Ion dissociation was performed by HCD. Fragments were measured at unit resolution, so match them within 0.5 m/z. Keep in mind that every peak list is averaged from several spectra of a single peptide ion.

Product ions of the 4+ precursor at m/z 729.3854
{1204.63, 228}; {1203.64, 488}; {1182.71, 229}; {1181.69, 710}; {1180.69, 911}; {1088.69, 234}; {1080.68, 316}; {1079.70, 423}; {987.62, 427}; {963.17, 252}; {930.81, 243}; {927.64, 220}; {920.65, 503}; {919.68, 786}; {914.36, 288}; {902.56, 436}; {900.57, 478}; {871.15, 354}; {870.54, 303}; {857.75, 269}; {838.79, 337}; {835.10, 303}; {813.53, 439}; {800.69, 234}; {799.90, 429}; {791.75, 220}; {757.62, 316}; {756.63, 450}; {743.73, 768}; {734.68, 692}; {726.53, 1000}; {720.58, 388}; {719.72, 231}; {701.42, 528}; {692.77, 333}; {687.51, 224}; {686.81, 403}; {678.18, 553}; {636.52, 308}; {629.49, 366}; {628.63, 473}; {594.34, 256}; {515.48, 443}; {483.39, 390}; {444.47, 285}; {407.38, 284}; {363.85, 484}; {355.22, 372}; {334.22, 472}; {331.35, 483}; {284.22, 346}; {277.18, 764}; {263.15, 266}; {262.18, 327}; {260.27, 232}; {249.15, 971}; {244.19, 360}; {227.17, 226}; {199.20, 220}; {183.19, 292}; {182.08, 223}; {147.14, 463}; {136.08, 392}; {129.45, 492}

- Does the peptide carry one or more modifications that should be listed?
  No, none.

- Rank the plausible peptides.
  1. LPADYFPDRVPITIIDTSSSPEQKPK [99%]

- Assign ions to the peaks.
  136.08 [imm(Y)] | 147.14 [y(1)] | 183.19 [a(2)] | 199.20 [b(4)++] | 227.17 [y(2)-NH3] | 244.19 [y(2)] | 407.38 [y(7)++] | 629.49 [y(5)] | 636.52 [b(11)++] | 726.53 [y(6)] | 743.73 [b(13)++] | 799.90 [b(14)++] | 813.53 [y(7)] | 871.15 [y(16)++] | 900.57 [y(8)] | 902.56 [y(24)+++] | 914.36 [b(16)++] | 987.62 [y(9)] | 1088.69 [y(10)] | 1203.64 [y(11)] | 1204.63 [y(11) 13C]

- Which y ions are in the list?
  y1, y2, y5, y6, y7, y8, y9, y10, y11, y16 and y24.

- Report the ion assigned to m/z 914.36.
  The peak at m/z 914.36 belongs to b(16)++, i.e. the first 16 residues (LPADYFPDRVPITIID), charge 2+.

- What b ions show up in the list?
  b4, b11, b13, b14 and b16.

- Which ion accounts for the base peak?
  Peak m/z 726.53 -> y(6): the last 6 residues (PEQKPK), charge 1+.